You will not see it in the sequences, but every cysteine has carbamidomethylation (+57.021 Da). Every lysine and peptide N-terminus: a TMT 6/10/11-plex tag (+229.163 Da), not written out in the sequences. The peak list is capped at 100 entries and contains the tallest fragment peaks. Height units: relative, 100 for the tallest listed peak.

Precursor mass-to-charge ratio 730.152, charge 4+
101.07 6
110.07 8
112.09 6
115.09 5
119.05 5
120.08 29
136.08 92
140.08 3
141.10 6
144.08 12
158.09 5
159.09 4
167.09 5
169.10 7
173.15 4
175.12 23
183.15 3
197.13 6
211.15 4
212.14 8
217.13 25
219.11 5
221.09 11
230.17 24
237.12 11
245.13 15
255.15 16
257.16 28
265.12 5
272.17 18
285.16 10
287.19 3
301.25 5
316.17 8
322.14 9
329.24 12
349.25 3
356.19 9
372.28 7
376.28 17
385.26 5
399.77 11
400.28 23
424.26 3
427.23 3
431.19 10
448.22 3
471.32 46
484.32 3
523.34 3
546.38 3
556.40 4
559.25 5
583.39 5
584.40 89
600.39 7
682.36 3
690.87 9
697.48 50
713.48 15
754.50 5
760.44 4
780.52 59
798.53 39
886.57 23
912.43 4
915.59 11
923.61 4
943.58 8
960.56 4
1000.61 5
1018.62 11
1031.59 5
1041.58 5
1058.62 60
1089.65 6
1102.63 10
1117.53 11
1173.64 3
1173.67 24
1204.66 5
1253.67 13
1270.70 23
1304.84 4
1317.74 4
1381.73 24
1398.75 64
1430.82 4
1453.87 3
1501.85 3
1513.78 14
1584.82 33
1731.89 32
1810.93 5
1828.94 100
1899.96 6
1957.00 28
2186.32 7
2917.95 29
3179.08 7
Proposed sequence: VAALLTYGAPFADQPDGDRFVVIPR (confidence 0.99)
Modifications: only the fixed ones | Chemical formula: C132[13C]4H210N33[15N]O37 | Cleavages seen: 22 of 24 | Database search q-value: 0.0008 | Protein: Phosphoribosylformylglycinamidine synthase (purL, Q0KBH8) | Position in protein: 57-81 | Taxon: Cupriavidus necator
What each peak is: Imm-Q = 101.07 | Imm-R-NH3 = 112.09 | Imm-F = 120.08 | Imm-Y = 136.08 | internal-AP-CO = 141.10 | y1-NH3 = 158.09 | internal-AP = 169.10 | y1 = 175.12 | internal-IP-CO = 183.15 | internal-IP = 211.15 | internal-PF-CO = 217.13 | internal-FA = 219.11 | internal-YG = 221.09 | tag ion = 230.17 | internal-TY-CO = 237.12 | internal-PF = 245.13 | y2-NH3 = 255.15 | internal-TY = 265.12 | y2 = 272.17 | a1 = 301.25 | internal-APF = 316.17 | internal-TYG = 322.14 | b1 = 329.24 | a2 = 372.28 | y3 = 385.26 | b2 = 400.28 | internal-PFAD = 431.19 | b3 = 471.32 | y4 = 484.32 | a4 = 556.40 | internal-PFADQ = 559.25 | y5 = 583.39 | b4 = 584.40 | y12-H2O^2 = 690.87 | b5 = 697.48 | b6-H2O = 780.52 | b6 = 798.53 | y7 = 886.57 | b7-H2O = 943.58 | b8-H2O = 1000.61 | b8 = 1018.62 | y9-NH3 = 1041.58 | y9 = 1058.62 | b9 = 1089.65 | y10 = 1173.64 | y11-NH3 = 1253.67 | y11 = 1270.70 | y12-NH3 = 1381.73 | y12 = 1398.75 | y13 = 1513.78 | y14 = 1584.82 | y15 = 1731.89 | y16-H2O = 1810.93 | y16 = 1828.94 | y17 = 1899.96 | y18 = 1957.00

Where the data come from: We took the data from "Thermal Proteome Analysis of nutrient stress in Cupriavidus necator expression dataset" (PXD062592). Sample: Cupriavidus necator H16. The sample: strain: H16; material: cells. The peptides come from proteins digested with trypsin. The data come from Q Exactive. Fragment peaks have been charge-reduced to 1+ wherever their charge could be determined.